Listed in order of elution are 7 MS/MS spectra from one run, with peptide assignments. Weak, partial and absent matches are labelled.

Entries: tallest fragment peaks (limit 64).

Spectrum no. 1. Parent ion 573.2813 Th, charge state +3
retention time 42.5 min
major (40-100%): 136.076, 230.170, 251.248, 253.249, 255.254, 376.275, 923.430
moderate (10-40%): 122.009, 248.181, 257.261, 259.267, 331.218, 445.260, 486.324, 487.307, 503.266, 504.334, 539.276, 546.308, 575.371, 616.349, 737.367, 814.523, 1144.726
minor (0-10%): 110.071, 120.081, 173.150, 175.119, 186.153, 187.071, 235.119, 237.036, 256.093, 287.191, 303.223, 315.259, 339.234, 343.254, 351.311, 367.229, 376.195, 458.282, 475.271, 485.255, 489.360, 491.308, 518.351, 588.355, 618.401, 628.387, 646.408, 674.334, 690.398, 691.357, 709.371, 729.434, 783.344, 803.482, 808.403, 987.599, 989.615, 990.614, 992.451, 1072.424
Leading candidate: [+229.1629]-TNEYADC[+45.9877]AAQK[+229.1629]
Estimated probability: 90%
Also possible: n/a
Peak annotations:
- y1, 376.28
- y2, 504.33
- y3, 575.37
- y4, 646.41
- b1, 331.22
- b2, 445.26
- b4, 737.37
- b5, 808.40
- b6, 923.43
- b7, 1072.42
- y2-H2O, 486.32
- y2-NH3, 487.31
- a1, 303.22
- a3, 546.31
- a4, 709.37
- imm. Y, 136.08
- cleaved tag, 230.17

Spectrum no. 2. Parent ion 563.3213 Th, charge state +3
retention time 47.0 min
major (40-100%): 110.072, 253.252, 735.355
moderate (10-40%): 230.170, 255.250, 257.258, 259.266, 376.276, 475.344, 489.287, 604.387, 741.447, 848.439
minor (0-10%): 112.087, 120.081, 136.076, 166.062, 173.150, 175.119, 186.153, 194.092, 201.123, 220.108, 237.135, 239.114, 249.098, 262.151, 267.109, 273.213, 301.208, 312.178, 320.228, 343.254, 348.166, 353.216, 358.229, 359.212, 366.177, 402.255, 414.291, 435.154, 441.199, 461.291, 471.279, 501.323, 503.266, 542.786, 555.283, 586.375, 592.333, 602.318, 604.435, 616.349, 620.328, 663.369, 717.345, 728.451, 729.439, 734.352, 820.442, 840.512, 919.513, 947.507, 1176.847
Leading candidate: (tmt)-ATSMDLVHEVK(tmt)
Estimated probability: 99%
Also possible: n/a
Peak annotations:
- y1, 376.28
- y2, 475.34
- y3, 604.39
- y4, 741.45
- y5, 840.51
- b1, 301.21
- b2, 402.26
- b3, 489.29
- b4, 620.33
- b5, 735.36
- b6, 848.44
- b7, 947.51
- b8²⁺, 542.79
- y3-H2O, 586.38
- b3-H2O, 471.28
- b4-H2O, 602.32
- b5-H2O, 717.35
- a1, 273.21
- a3, 461.29
- a4, 592.33
- a6, 820.44
- a7, 919.51
- VH internal, 237.14
- HE-CO internal, 239.11
- HE-H2O internal, 249.10
- HE internal, 267.11
- VHE-H2O internal, 348.17
- VHE internal, 366.18
- TSMD internal, 435.15
- imm. H, 110.07
- cleaved tag, 230.17

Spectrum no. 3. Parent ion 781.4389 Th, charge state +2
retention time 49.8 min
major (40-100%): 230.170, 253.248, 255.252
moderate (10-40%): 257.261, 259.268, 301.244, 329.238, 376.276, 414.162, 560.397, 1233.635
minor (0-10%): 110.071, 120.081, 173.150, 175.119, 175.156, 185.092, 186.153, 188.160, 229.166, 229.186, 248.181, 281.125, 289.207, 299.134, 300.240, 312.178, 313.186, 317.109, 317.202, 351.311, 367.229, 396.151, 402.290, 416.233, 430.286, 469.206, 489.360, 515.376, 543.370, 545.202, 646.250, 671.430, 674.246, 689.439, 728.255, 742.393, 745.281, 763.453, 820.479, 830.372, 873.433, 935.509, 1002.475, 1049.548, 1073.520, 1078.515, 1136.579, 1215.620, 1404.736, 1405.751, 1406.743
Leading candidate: (tmt)-VPSNDMEALK(tmt)
Estimated probability: 99%
Also possible: n/a
Peak annotations:
- y1, 376.28
- y2, 489.36
- y3, 560.40
- y4, 689.44
- y5, 820.48
- y6, 935.51
- y7, 1049.55
- y8, 1136.58
- y9, 1233.64
- b1, 329.24
- b5, 742.39
- b6, 873.43
- b7, 1002.48
- b8, 1073.52
- y3-NH3, 543.37
- y4-H2O, 671.43
- y9-H2O, 1215.62
- a1, 301.24
- PSN-H2O internal, 281.13
- PSN internal, 299.13
- SND internal, 317.11
- PSND internal, 414.16
- PSNDM internal, 545.20
- PSNDME internal, 674.25
- cleaved tag, 230.17

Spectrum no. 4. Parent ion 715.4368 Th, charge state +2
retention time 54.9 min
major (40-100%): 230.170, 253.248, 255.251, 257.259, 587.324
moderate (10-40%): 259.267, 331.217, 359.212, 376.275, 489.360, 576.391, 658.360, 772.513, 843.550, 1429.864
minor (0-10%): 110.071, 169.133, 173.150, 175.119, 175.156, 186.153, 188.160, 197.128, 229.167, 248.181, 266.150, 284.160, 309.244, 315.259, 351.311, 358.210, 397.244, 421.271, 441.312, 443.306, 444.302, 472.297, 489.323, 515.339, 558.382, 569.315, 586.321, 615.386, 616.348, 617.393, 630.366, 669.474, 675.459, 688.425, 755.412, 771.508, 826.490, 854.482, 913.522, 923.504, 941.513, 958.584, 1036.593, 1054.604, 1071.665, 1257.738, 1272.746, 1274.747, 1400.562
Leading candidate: (tmt)-ELDAPVSLK(tmt)
Estimated probability: 99%
Also possible: n/a
Peak annotations:
- y1, 376.28
- y2, 489.36
- y3, 576.39
- y4, 675.46
- y5, 772.51
- y6, 843.55
- y7, 958.58
- y8, 1071.67
- b1, 359.21
- b2, 472.30
- b3, 587.32
- b4, 658.36
- b5, 755.41
- b6, 854.48
- b7, 941.51
- b8, 1054.60
- y3-H2O, 558.38
- b3-H2O, 569.32
- b7-H2O, 923.50
- b8-H2O, 1036.59
- a1, 331.22
- a2, 444.30
- a4, 630.37
- a6, 826.49
- a7, 913.52
- parent, 1429.86
- PV-CO internal, 169.13
- PV internal, 197.13
- PVS-H2O internal, 266.15
- PVS internal, 284.16
- PVSL internal, 397.24
- cleaved tag, 230.17

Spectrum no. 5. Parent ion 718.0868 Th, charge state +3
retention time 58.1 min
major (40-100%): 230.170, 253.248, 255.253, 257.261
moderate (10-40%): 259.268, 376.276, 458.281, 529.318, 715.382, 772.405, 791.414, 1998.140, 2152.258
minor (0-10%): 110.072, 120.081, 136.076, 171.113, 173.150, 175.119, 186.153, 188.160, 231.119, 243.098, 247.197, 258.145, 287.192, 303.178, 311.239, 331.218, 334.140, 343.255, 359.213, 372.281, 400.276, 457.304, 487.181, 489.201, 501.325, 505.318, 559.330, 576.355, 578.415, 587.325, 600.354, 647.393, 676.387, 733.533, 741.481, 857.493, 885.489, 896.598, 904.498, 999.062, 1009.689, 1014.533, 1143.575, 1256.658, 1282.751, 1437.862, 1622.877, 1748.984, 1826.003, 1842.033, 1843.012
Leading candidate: (tmt)-GIEADGIEELYK(tmt)K(tmt)
Estimated probability: 50%
Also possible: (tmt)-GIEADGLEELYK(tmt)K(tmt) (prob. 50%)
These differ only by I and L, which have the same mass.
Peak annotations for the first candidate:
- y1, 376.28
- y2, 733.53
- y3, 896.60
- y4, 1009.69
- y8, 1437.86
- b1, 287.19
- b2, 400.28
- b3, 529.32
- b4, 600.35
- b5, 715.38
- b6, 772.41
- b7, 885.49
- b8, 1014.53
- b9, 1143.58
- b10, 1256.66
- a2, 372.28
- a3, 501.33
- a7, 857.49
- parent, 2152.26
- imm. Y, 136.08
- cleaved tag, 230.17

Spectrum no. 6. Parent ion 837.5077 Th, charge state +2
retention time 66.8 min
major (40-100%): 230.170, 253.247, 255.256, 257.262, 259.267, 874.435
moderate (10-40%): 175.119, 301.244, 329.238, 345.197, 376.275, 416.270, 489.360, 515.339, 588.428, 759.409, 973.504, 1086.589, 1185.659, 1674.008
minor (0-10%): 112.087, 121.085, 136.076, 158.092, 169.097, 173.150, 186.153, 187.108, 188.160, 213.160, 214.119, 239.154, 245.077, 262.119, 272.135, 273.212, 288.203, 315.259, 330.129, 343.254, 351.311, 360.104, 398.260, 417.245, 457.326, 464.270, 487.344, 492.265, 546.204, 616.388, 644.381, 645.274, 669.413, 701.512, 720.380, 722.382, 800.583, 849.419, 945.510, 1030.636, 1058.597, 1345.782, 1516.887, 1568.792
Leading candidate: (tmt)-VSVEDDVLVIK(tmt)
Estimated probability: 99%
Also possible: n/a
Peak annotations:
- y1, 376.28
- y2, 489.36
- y3, 588.43
- y4, 701.51
- y5, 800.58
- y7, 1030.64
- y10, 1345.78
- b1, 329.24
- b2, 416.27
- b3, 515.34
- b4, 644.38
- b5, 759.41
- b6, 874.44
- b7, 973.50
- b8, 1086.59
- b9, 1185.66
- b2-H2O, 398.26
- a1, 301.24
- a3, 487.34
- a4, 616.39
- a7, 945.51
- a8, 1058.60
- parent, 1674.01
- DDV internal, 330.13
- EDD internal, 360.10
- cleaved tag, 230.17

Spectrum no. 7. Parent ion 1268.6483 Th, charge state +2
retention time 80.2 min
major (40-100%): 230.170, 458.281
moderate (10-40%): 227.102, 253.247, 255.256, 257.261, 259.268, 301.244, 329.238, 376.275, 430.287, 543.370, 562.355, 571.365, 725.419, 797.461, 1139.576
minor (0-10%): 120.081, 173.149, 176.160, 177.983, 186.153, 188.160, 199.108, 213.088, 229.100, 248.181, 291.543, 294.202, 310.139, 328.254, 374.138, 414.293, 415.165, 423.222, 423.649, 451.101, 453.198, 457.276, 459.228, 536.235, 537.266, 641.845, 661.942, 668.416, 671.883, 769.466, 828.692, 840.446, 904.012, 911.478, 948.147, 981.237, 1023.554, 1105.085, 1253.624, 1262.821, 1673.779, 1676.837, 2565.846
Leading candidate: (tmt)-VEIPEPEM(ox)INPMADYWK(tmt)
Estimated probability: 99%
Also possible: n/a
Peak annotations:
- y1, 376.28
- y2, 562.36
- y3, 725.42
- y4, 840.45
- y5, 911.48
- y7, 1139.58
- y8, 1253.62
- b1, 329.24
- b2, 458.28
- b3, 571.37
- b4, 668.42
- b5, 797.46
- b7, 1023.55
- a1, 301.24
- a2, 430.29
- a3, 543.37
- a5, 769.47
- PE-CO internal, 199.11
- PE internal, 227.10
- PM internal, 229.10
- PEM(ox) internal, 374.14
- PMAD internal, 415.17
- PEPE internal, 453.20
- cleaved tag, 230.17

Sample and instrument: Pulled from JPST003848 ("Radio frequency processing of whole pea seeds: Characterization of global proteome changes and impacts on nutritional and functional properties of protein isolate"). The sample material stems from Lathyrus oleraceus subsp. oleraceus. Recorded for this sample: material: seed protein isolate. Proteolytic enzyme: trypsin. Tandem mass spectra were obtained on Q Exactive.